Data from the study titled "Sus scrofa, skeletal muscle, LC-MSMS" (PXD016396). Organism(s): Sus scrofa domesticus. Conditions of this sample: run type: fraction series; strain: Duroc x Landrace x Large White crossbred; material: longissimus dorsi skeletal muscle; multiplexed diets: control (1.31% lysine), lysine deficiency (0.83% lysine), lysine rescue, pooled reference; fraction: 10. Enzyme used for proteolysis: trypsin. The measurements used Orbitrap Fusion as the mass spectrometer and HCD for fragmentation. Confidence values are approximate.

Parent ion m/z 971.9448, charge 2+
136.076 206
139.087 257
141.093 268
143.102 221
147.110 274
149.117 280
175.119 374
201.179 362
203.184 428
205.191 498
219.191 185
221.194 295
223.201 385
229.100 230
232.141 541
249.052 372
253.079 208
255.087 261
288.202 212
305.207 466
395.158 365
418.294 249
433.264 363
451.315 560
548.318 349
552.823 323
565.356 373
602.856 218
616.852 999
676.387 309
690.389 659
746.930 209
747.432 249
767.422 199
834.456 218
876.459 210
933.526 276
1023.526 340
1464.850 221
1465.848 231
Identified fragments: 175.12: y1; 288.20: y2; 548.32: y4; 690.39: y6; 876.46: y8; 1023.53: y9; 136.08: imm(Y)
Sequences that fit:
* (ac)-SSDQEM(ox)AIFGEAAPYLR (highly likely)
Modifications: acetylation on the N-terminus and oxidation on M6; Mass error: -1.4 ppm; Order not fixed by the main ion series: S1-I8, G10-E11, P14-Y15